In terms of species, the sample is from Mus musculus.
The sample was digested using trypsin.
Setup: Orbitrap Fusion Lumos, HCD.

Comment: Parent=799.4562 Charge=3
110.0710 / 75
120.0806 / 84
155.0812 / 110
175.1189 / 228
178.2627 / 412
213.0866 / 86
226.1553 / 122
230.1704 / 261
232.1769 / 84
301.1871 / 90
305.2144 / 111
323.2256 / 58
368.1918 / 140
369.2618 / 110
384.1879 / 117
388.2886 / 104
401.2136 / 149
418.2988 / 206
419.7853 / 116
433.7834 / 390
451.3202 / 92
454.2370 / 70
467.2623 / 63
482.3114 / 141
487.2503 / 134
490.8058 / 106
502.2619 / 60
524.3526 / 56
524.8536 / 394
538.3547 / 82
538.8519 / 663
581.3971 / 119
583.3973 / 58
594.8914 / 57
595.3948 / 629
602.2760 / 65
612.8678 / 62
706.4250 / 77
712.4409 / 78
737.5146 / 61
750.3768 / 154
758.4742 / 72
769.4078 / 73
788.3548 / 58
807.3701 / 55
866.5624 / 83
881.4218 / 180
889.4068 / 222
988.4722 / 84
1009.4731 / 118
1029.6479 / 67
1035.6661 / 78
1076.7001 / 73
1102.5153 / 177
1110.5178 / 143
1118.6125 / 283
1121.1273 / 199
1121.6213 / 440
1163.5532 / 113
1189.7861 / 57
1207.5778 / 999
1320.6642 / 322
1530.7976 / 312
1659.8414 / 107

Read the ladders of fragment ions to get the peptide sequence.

The precursor ion at m/z 799.4562 carries charge 3+, so its neutral mass is 2395.347 Da.

y ladder (C-terminus first), start = water + proton (19.018):
y1 175.1189: +156.1011 = R
y3 401.2136: +226.0947 = tentatively E + P, order unknown
y4 502.2619: +101.0483 = T
y6 750.3768: +248.1149 = tentatively F + T, order unknown
y7 881.4218: +131.0450 = M
y8 1009.4731: +128.0513 = Q
y9 1110.5178: +101.0447 = T
y10 1207.5778: +97.0600 = P
y11 1320.6642: +113.0864 = L/I
y13 1530.7976: +210.1334 = tentatively L/I + P, order unknown
y14 1659.8414: +129.0438 = E
From the final y ion to the whole peptide (MH+): 736.51 = K(+304.21) with the terminal +304.21

Here is the b series, read from the N-terminus and starting from a proton (1.007):
b1 737.5146: +736.5073 = K(+304.21) with the terminal +304.21
b2 866.5624: +129.0478 = E
b4 1076.7001: +210.1377 = tentatively L/I + P, order unknown
b5 1189.7861: +113.0860 = L/I

The steps fix [+304.2071]-K[+304.2071]E[gap 210.1377]LPTQM[gap 248.1149]T[gap 226.0947]R, where a mass stands for residues that they leave open. Any L could be I.

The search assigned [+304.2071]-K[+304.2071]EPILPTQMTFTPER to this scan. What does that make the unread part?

Gap 210.1377 -> PI (210.137)
Gap 248.1149 -> TF (248.116)
Gap 226.0947 -> PE (226.095)
Its calculated mass is 2395.343 Da, and the precursor gives 2395.347.

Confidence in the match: confident
Assignments: imm F (120.0806); y1 (175.1189); whole tag (305.2144); b1(2+) (369.2618); y3-NH3 (384.1879); y3 (401.2136); b2(2+) (433.7834); b3(2+) (482.3114); y4 (502.2619); b4(2+) (538.8519); b5(2+) (595.3948); b1 (737.5146); y6 (750.3768); b8(2+) (758.4742); b2 (866.5624); y7 (881.4218); y8 (1009.4731); b4 (1076.7001); y9 (1110.5178); b5 (1189.7861); y10 (1207.5778); y11 (1320.6642); y13 (1530.7976); y14 (1659.8414)